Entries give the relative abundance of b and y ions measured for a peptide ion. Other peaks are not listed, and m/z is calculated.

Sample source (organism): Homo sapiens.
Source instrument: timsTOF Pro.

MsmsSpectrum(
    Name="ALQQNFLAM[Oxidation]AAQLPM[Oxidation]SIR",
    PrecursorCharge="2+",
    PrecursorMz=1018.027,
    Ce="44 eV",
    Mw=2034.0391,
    peaks={1480.765: (8, "y13"), 1416.730: (11, "b13"), 1333.697: (7, "y12"), 1303.646: (10, "b12"), 1220.613: (7, "y11"), 1175.588: (6, "b11"), 1149.575: (15, "y10"), 1104.551: (5, "b10"), 1033.514: (15, "b9"), 1002.540: (10, "y9"), 931.503: (16, "y8"), 886.478: (9, "b8"), 860.466: (8, "y7"), 815.441: (19, "b7"), 732.407: (13, "y6"), 702.357: (18, "b6"), 619.323: (100, "y5"), 555.289: (10, "b5"), 522.270: (11, "y4"), 441.246: (3, "b4"), 375.235: (11, "y3"), 313.187: (14, "b3"), 288.203: (15, "y2")}
)

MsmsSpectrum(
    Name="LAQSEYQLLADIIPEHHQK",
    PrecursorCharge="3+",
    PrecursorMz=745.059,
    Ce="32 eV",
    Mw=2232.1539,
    peaks={1300.701: (19, "y11"), 1232.616: (23, "b11"), 1187.617: (40, "y10"), 1117.589: (65, "b10"), 1116.580: (21, "y9"), 1060.542: (31, "y18^2"), 1025.024: (63, "y17^2"), 1001.553: (49, "y8"), 980.002: (58, "b17^2"), 960.994: (86, "y16^2"), 933.468: (9, "b8"), 917.478: (34, "y15^2"), 888.469: (28, "y7"), 852.957: (50, "y14^2"), 820.384: (42, "b7"), 775.385: (94, "y6"), 771.425: (39, "y13^2"), 707.396: (72, "y12^2"), 692.325: (39, "b6"), 678.332: (75, "y5"), 650.854: (25, "y11^2"), 594.312: (25, "y10^2"), 549.289: (26, "y4"), 529.262: (9, "b5"), 501.280: (58, "y8^2"), 444.738: (47, "y7^2"), 412.230: (53, "y3"), 400.219: (42, "b4"), 388.196: (67, "y6^2"), 313.187: (100, "b3")}
)

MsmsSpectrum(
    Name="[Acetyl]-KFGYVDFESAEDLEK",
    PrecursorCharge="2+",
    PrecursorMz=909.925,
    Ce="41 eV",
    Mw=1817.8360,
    peaks={1672.738: (60, "b14"), 1648.738: (26, "y14"), 1501.669: (47, "y13"), 1430.611: (19, "b12"), 1315.584: (47, "b11"), 1281.584: (19, "y11"), 1186.542: (18, "b10"), 1182.516: (43, "y10"), 1115.504: (67, "b9"), 1067.489: (90, "y9"), 1028.472: (50, "b8"), 920.421: (56, "y8"), 899.430: (40, "b7"), 791.378: (65, "y7"), 752.361: (100, "b6"), 704.346: (17, "y6"), 637.334: (68, "b5"), 633.309: (44, "y5"), 538.266: (57, "b4"), 504.266: (39, "y4"), 389.239: (47, "y3"), 375.203: (98, "b3"), 318.181: (36, "b2")}
)

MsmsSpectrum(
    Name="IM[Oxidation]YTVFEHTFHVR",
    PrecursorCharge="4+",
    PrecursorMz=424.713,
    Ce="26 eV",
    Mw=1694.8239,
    peaks={925.464: (46, "y7"), 796.421: (44, "y6"), 659.362: (100, "y5"), 636.828: (96, "y10^2"), 624.306: (18, "b5"), 586.304: (66, "y9^2"), 558.315: (57, "y4"), 536.770: (72, "y8^2"), 525.238: (78, "b4"), 463.236: (44, "y7^2"), 424.190: (70, "b3"), 411.246: (78, "y3"), 398.714: (61, "y6^2"), 274.187: (67, "y2"), 261.127: (73, "b2")}
)

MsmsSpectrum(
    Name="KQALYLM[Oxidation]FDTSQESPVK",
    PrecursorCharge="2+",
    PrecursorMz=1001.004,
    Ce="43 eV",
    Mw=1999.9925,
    peaks={1658.773: (36, "b14"), 1560.725: (32, "y13"), 1397.662: (14, "y12"), 1126.560: (58, "b9"), 990.474: (14, "y9"), 875.447: (69, "y8"), 864.465: (63, "b7"), 774.399: (60, "y7"), 717.429: (90, "b6"), 687.367: (51, "y6"), 604.345: (86, "b5"), 441.282: (100, "b4"), 430.266: (93, "y4"), 343.234: (73, "y3"), 328.198: (75, "b3")}
)

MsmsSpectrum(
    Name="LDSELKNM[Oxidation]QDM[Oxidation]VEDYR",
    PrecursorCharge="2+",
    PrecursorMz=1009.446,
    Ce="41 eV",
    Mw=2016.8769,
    peaks={1332.520: (23, "y10"), 1218.477: (63, "y9"), 1075.509: (10, "b9"), 947.450: (33, "b8"), 943.383: (40, "y7"), 828.356: (35, "y6"), 800.415: (11, "b7"), 686.372: (67, "b6"), 582.252: (39, "y4"), 558.277: (25, "b5"), 453.209: (43, "y3"), 445.193: (48, "b4"), 338.182: (100, "y2"), 229.118: (10, "b2")}
)